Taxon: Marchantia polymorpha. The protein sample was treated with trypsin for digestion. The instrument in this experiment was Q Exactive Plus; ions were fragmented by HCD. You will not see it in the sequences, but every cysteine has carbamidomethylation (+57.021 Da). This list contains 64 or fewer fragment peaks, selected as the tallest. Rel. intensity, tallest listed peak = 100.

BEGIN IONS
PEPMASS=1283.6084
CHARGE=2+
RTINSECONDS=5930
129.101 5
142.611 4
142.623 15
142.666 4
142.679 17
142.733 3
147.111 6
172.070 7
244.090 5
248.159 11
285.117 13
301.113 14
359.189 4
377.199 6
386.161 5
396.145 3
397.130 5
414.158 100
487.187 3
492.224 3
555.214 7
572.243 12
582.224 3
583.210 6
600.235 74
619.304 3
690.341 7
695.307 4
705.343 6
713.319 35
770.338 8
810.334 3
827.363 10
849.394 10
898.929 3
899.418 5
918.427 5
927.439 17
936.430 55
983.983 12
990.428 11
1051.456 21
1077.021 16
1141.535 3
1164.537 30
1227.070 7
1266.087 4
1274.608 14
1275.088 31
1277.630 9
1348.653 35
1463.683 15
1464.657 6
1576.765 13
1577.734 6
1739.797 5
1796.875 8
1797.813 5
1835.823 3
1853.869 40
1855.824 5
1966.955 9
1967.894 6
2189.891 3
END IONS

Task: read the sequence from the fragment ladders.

Taking the precursor at m/z 1283.6084 with its charge of 2+, we get a neutral mass of 2565.202 Da.

y-ion series, C-terminus onward, starting at 19.018 (water plus a proton):
y1 147.111: +128.093 = K
y2 248.159: +101.048 = T
y3 377.199: +129.040 = E
y4 492.224: +115.025 = D
y6 705.343: +213.119 = a gap (could be G + R, or N + V, in either order)
y8 849.394: +144.051 = a gap (could be G + S, in either order)
y9 936.430: +87.036 = S
y10 1051.456: +115.026 = D
y11 1164.537: +113.081 = L/I
y12 1277.630: +113.093 = L/I
y13 1348.653: +71.023 = A
y14 1463.683: +115.030 = D
y15 1576.765: +113.082 = L/I
y(n) 1853.869: +277.104 = a gap (could be N + Y, in either order)
y(n) 1966.955: +113.086 = L/I
The whole peptide (MH+) lies 599.25 above the last y ion, matching a stretch of undetermined residues

b ladder, starting at 1.007 for a proton, read from the N-terminus:
b(n) 285.117: +284.110 = a gap (could be F + H, or H + M(+15.99), in either order)
b(n) 414.158: +129.041 = E
b(n) 600.235: +186.077 = W
b(n) 713.319: +113.084 = L/I
b(n) 770.338: +57.019 = G
b(n) 827.363: +57.025 = G
b(n) 990.428: +163.065 = Y

Partial sequence: [284.110]EWLGGYLDALLDS[144.051][213.119]DETK. Any L could be I.

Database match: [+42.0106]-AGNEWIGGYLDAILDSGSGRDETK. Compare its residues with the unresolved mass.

[+42.0106]-AGN weighs 284.112, for the gap of 284.110.
GS weighs 144.053, for the gap of 144.051.
GR weighs 213.123, for the gap of 213.119.
Its calculated mass is 2565.198 Da, and the precursor gives 2565.202.

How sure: confident
Peaks accounted for:
y1-H2O 129.101
y1 147.111
int(GN) 172.070
int(NE) 244.090
y2 248.159
b3 285.117
int(GNE) 301.113
y3-H2O 359.189
y3 377.199
a4 386.161
b4-H2O 396.145
b4-NH3 397.130
b4 414.158
int(GNEW) 487.187
y4 492.224
a5 572.243
b5-H2O 582.224
b5-NH3 583.210
b5 600.235
b6-H2O 695.307
y6 705.343
b6 713.319
b7 770.338
b8-NH3 810.334
b8 827.363
y8 849.394
y17++ 898.929
y9-H2O 918.427
y18++ 927.439
y9 936.430
y19++ 983.983
b9 990.428
y10 1051.456
y20++ 1077.021
y21++ 1141.535
y11 1164.537
y23++ 1227.070
prec-NH3++ 1275.088
y12 1277.630
y13 1348.653
y14 1463.683
y15 1576.765
y18 1853.869
y19 1966.955